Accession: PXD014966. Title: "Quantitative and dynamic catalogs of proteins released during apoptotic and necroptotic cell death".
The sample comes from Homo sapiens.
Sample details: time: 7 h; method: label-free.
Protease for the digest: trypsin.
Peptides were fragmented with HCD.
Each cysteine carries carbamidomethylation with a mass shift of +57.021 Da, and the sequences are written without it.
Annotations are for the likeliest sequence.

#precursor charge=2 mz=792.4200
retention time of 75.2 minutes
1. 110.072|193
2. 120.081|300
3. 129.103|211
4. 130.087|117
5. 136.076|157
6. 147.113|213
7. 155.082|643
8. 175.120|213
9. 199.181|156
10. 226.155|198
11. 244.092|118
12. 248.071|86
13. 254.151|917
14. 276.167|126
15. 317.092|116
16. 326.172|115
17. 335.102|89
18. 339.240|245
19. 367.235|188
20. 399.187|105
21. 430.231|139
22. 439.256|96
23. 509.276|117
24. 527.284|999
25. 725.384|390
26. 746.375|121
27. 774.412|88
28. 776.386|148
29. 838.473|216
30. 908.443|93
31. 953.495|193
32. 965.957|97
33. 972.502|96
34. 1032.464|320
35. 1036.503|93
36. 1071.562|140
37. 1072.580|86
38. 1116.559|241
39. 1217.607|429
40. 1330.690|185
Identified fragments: 129.103 = y1-18 | 130.087 = y1-17 | 136.076 = Imm-Y | 147.113 = y1 | 155.082 = b2 | 226.155 = a3 | 254.151 = b3 | 326.172 = int. DLP | 339.240 = a4 | 367.235 = b4 | 430.231 = y4 | 509.276 = y5-18 | 527.284 = y5 | 725.384 = y7 | 746.375 = b7 | 838.473 = y8 | 953.495 = y9 | 1116.559 = y10 | 1217.607 = y11 | 1330.690 = y12
Best candidate: PGVITYDLPTPPGEK
Probability correct: 0.99
Theoretical neutral mass: 1582.8243 Da | Precursor mass error: +0.7 ppm | Bonds covered: 10 of 14 | Specificity: one end was not made by the enzyme | Residues whose order the peaks leave open: P1-G2, P9-T10, P12-E14